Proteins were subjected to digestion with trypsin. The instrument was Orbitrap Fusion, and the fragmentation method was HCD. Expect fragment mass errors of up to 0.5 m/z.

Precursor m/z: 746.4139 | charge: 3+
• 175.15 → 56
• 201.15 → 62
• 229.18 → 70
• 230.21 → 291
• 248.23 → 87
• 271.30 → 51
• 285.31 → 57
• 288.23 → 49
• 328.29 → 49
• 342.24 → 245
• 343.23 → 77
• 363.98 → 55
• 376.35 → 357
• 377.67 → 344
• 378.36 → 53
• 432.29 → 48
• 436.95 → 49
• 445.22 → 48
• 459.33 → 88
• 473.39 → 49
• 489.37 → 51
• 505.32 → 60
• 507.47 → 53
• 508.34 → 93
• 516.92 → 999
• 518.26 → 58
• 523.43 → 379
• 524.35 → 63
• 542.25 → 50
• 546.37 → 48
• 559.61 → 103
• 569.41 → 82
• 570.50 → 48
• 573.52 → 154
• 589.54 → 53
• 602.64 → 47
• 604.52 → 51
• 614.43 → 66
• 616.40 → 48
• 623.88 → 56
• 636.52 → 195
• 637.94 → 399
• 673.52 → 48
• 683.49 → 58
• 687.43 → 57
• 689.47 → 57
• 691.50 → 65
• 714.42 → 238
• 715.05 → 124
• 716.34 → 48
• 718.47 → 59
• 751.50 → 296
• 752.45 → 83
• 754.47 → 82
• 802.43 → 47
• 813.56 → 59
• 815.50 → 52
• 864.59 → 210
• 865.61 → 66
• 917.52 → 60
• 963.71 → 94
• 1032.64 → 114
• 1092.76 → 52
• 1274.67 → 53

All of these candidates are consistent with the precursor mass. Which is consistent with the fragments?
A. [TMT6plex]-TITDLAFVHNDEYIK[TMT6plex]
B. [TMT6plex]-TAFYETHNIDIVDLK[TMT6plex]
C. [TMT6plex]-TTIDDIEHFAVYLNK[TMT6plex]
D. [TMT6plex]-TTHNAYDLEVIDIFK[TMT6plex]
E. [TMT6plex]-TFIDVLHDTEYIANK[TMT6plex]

Answer D: [TMT6plex]-TTHNAYDLEVIDIFK[TMT6plex]. b and y ions matched to peaks: 5 for A, 3 for B, 4 for C, 23 for D and 2 for E.

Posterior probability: 99%
Peak annotations:
m/z 285.31: b3^2
m/z 342.24: b4^2
m/z 376.35: y1
m/z 377.67: b5^2
m/z 432.29: b2
m/z 459.33: b6^2
m/z 516.92: b7^2
m/z 523.43: y2
m/z 524.35: y2+i
m/z 569.41: b3
m/z 573.52: b8^2
m/z 636.52: y3
m/z 637.94: b9^2
m/z 683.49: b4
m/z 687.43: b10^2
m/z 751.50: y4
m/z 752.45: y4+i
m/z 754.47: b5
m/z 864.59: y5
m/z 865.61: y5+i
m/z 917.52: b6
m/z 963.71: y6
m/z 1032.64: b7
m/z 1092.76: y7
m/z 1274.67: b9